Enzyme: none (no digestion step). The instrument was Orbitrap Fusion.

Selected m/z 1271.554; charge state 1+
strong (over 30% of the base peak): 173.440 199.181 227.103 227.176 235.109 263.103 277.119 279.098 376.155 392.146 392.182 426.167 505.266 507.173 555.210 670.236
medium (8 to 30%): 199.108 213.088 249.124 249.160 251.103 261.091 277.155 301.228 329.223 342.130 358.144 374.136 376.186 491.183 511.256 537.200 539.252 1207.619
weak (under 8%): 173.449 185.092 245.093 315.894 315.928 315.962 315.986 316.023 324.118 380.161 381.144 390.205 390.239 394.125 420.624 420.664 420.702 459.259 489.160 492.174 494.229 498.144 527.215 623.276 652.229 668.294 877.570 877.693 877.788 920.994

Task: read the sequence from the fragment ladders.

Charge 1+ and m/z 1271.554 put the neutral mass of the precursor at 1270.547 Da.

y ladder, read from the C-terminal end, beginning with water plus a proton (19.018):
y2 279.098: +260.080 = a mass that would fit E + M
y3 376.155: +97.057 = P
y4 491.183: +115.028 = D
What remains between the final y ion and the whole peptide (MH+)? 780.37 = residues not identified by this step

Stepping through the b ions from the N-terminus, beginning from a proton (1.007):
b2 227.176: +226.169 = possibly L/I + L/I
b3 390.239: +163.063 = Y
b4 505.266: +115.027 = D

b 505.266 plus y 491.183 differs from the neutral mass plus two protons by 276.11 = a mass that would fit E + F

Together the steps give [gap 226.169]YD[gap 276.11]DP[gap 260.080], with each open stretch written as its mass.

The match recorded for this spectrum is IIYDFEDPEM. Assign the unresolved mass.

226.169 Da is II, whose residues add up to 226.168.
276.11 Da is FE, whose residues add up to 276.111.
260.080 Da is EM, whose residues add up to 260.083.
The peptide's calculated mass is 1270.543 Da.

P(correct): 0.99
Labelled peaks:
199.181 a(2)
227.176 b(2)
261.091 y(2)-H2O
279.098 y(2)
324.118 int(EDP-H2O)
342.130 int(EDP)
358.144 y(3)-H2O
374.136 int(DFE-H2O)
376.155 y(3)
390.239 b(3)
392.146 int(DFE)
392.182 int(IYD)
426.167 int(YDF)
491.183 y(4)
505.266 b(4)
507.173 int(DFED)
539.252 int(IYDF)
555.210 int(YDFE)